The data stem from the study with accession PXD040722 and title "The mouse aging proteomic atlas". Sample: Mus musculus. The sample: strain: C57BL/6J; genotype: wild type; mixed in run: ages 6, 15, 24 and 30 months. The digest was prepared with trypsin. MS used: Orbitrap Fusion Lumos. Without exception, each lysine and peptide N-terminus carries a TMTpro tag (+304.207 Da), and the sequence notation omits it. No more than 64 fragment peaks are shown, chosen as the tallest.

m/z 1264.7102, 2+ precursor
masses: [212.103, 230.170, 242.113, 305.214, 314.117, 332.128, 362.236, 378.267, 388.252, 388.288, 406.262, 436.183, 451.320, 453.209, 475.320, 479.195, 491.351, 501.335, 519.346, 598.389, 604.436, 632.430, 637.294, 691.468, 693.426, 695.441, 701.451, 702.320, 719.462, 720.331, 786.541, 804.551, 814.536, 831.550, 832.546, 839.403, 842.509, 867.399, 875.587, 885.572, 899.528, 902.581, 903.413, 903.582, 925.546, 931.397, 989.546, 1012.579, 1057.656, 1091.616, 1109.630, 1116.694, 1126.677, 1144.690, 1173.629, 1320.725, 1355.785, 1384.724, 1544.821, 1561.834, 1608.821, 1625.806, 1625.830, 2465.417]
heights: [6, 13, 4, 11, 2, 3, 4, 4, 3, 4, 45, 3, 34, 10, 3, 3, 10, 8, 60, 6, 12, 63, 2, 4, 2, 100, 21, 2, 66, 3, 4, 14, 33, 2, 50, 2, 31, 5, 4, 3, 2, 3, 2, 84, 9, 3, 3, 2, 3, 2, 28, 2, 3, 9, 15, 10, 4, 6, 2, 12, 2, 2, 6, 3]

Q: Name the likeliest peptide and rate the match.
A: TLISLAPGSPNPSM[+15.9949]FPFK (99%)

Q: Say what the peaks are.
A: 695.44 y(3) | 903.58 b(6) | 719.46 b(4) | 632.43 b(3) | 519.35 b(2) | 832.55 b(5) | 406.26 b(1) | 451.32 y(1) | 814.54 b(5)-H2O | 842.51 y(4) | 1109.63 y(7)-CH4SO | 701.45 b(4)-H2O | 1173.63 y(7) | 804.55 a(5) | 604.44 a(3) | 1561.83 y(12)-CH4SO | 305.21 intact tag | 1320.73 y(9)-CH4SO | 453.21 internal PGSPN | 491.35 a(2) | 925.55 y(5)-CH4SO | 1144.69 b(9) | 501.34 b(2)-H2O | 212.10 internal PN | 1384.72 y(9) | 598.39 y(2) | 1625.83 y(12) | 875.59 a(6) | 378.27 a(1) | 242.11 internal PGS | 691.47 a(4) | 1355.79 b(11) | 989.55 y(5) | 885.57 b(6)-H2O | 1057.66 b(8) | 1126.68 b(9)-H2O | 332.13 internal PSM[+15.9949] | 479.20 internal PSM[+15.9949]F | 1012.58 y(6)-CH4SO | 1116.69 a(9) | 314.12 internal PSM[+15.9949]-H2O

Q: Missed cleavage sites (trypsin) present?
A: Count: 0.

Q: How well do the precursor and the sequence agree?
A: The expected m/z is 1264.7076, making the error +2.1 ppm.